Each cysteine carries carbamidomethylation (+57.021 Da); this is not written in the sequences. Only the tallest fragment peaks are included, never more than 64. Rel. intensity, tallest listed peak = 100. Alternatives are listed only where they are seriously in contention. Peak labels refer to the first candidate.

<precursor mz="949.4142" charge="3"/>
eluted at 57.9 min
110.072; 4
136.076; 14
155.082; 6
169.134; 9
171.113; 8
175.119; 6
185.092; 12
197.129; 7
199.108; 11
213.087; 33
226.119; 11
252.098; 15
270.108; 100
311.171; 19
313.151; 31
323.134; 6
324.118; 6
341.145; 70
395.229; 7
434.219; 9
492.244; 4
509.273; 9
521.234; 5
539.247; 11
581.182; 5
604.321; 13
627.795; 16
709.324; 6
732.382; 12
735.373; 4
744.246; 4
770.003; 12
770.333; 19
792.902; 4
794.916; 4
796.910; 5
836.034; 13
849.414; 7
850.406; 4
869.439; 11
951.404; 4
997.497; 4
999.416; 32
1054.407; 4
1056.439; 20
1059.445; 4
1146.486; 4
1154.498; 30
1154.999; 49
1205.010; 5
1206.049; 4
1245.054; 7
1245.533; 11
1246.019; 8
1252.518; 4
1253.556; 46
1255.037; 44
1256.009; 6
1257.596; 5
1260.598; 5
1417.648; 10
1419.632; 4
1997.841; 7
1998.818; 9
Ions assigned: y1 +R (175.119); y3 +CV (434.219); y5 +GI (604.321); y6 +Q (732.382); y7 +H (869.439); y8 +Q (997.497); y10(2+) +PC (627.795); y11 +Y (1417.648); y11(2+) (709.324); y15 (1997.841); y15(2+) (999.416); y16(2+) +N (1056.439); y18(2+) +PV (1154.498); y20(2+) +PT (1253.556); b2 +DP (213.087); b3 +G (270.108); b4 +A (341.145); b6 +PT (539.247); b8 +PV (735.373); b9 +N (849.414); b3-H2O (252.098); b4-H2O (323.134); b6-H2O (521.234); a2 (185.092); a4 (313.151); internal PG (155.082); internal PV-CO (169.134); internal GI (171.113); internal PV (197.129); internal PT (199.108); internal PGA (226.119); internal PVN (311.171); internal PTPV (395.229); internal PTPVN (509.273); internal PCCY (581.182); internal PCCYY (744.246); Imm-H (110.072); Imm-Y (136.076); y18(2+) iso1 (1154.999)
Putative peptide: DPGAPTPVNPCCYYPCQHQGICVR
Confidence: 99%
Also possible: none close
Calculated monoisotopic mass: 2845.2193 Da
Mass error: +0.5 ppm
Explained intensity: 77%
Backbone bonds with an ion: 14 of 23
Protein: Prostaglandin G/H synthase 1 (PTGS1, P23219)
Position in protein: 25-48
Organism: Homo sapiens
Measured neutral mass: 2845.221 Da
Residues whose order the peaks leave open: D1-P2, P5-T6, P7-V8, P10-Y13, P15-C16, G20-I21, C22-V23

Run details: The analysed material came from Homo sapiens. Sample conditions: extract: whole proteome; method: triplex SILAC (light/medium/heavy), basic reversed-phase fractionation, Q Exactive; silac mix: light DMSO, medium lenalidomide 1 uM, heavy lenalidomide 10 uM; fraction: 06. Peptide fragmentation: HCD.